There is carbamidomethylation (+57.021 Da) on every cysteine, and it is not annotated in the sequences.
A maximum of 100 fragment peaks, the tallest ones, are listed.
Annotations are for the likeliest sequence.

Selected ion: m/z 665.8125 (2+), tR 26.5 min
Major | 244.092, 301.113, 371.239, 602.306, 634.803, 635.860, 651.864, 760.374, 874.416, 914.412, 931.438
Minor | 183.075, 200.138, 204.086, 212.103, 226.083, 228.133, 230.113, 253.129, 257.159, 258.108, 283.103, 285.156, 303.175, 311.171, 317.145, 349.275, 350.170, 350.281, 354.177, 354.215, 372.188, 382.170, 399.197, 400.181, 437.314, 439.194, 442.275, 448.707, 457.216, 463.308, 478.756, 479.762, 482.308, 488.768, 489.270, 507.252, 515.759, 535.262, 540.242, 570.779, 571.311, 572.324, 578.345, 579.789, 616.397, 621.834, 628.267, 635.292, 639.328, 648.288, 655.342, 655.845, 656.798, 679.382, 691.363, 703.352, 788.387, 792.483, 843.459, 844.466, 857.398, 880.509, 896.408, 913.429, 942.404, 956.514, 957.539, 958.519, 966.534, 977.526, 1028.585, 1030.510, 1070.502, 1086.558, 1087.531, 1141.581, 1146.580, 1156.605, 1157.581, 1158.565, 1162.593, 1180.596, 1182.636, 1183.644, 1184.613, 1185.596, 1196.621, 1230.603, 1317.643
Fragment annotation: 931.438 -> y9 | 301.113 -> b3 | 244.092 -> b2 | 760.374 -> y7 | 914.412 -> y9-NH3 | 874.416 -> y8 | 371.239 -> y3 | 602.306 -> y5 | 703.352 -> y6 | 442.275 -> y4 | 1087.531 -> y11 | 400.181 -> b4 | 1158.565 -> y12 | 283.103 -> b3-H2O | 1030.510 -> y10 | 913.429 -> y9-H2O | 570.779 -> y12-H2O^2 | 372.188 -> a4 | 535.262 -> y11-H2O^2 | 382.170 -> b4-H2O | 228.133 -> int. AGV | 226.083 -> b2-H2O | 457.216 -> y9-H2O^2 | 579.789 -> y12^2 | 285.156 -> int. AGVG | 857.398 -> y8-NH3 | 515.759 -> y10^2 | 354.215 -> y3-NH3 | 1070.502 -> y11-NH3 | 628.267 -> b7 | 656.798 -> p-H2O^2 | 439.194 -> b5-H2O | 257.159 -> y2-NH3
Putative IDs:
1. [Carbamyl]-EAGVGNGTCAPVR - confident
PTMs: carbamylation on the N-terminus
Elemental formula: C52H87N19O20S
Explained intensity: 64%
Organism: Homo sapiens
Precursor neutral mass: 1329.610 Da

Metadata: Sample: Homo sapiens. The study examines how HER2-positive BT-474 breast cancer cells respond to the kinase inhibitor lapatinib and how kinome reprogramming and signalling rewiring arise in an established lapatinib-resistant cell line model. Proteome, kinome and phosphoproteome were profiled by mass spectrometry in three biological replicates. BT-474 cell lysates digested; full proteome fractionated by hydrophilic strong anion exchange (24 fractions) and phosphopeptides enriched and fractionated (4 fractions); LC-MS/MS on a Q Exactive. The sample: strain: BT-474; material: cultured breast cancer cells; extract: full proteome, hydrophilic strong anion exchange fractionation; fraction: 4. Digest: trypsin. Which fragmentation method? HCD.